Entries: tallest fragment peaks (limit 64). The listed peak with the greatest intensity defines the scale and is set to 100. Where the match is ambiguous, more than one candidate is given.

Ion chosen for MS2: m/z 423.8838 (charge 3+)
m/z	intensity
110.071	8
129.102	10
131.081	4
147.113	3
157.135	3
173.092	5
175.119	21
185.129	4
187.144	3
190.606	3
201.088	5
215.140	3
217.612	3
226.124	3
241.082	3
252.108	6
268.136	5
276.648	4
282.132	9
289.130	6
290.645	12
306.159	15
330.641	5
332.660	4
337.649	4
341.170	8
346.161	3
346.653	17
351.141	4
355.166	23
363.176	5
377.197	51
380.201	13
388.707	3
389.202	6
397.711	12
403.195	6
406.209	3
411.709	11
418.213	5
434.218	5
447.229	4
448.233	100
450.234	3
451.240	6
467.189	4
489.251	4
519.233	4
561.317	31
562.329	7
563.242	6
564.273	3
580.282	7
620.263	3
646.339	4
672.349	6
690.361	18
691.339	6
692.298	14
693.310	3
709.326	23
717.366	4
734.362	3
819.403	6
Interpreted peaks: 110.07 imm H, 157.14 internal LA-CO, 173.09 internal AE-CO, 175.12 y1, 185.13 internal LA, 190.61 b3++, 201.09 internal AE, 217.61 b4-NH3++, 226.12 b4++, 252.11 internal NH, 282.13 b5-NH3++, 289.13 y2-NH3, 290.65 b5++, 306.16 y2, 346.16 b6-H2O++, 346.65 b6-NH3++, 355.17 b6++, 363.18 b3-NH3, 377.20 y3, 380.20 b3, 403.20 b7-NH3++, 411.71 b7++, 434.22 b4-NH3, 447.23 b8++, 448.23 y4, 451.24 b4, 467.19 internal HAEE, 561.32 y5, 580.28 b5, 672.35 y6-H2O, 690.36 y6, 692.30 b6-NH3, 709.33 b6, 819.40 y7
Sequences that fit: {"KNHAEELAAMR": "99%"}
PTMs: none | Elemental formula: C52H88N18O17S | Error: +0.0 ppm | Share of listed intensity explained: 76% | Bond coverage: 8 of 10 | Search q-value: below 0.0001 | Neutral mass: 1268.630 Da | Order not shown by the fragments: K1-H3

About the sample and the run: Origin (species): Scophthalmus maximus. Experimental condition: material: liver lipid droplets; time: 48 hours post-injection; treatment: PBS injection (control). Peptides were generated by digestion with trypsin. Fragmentation was carried out by HCD, with Q Exactive HF as the instrument.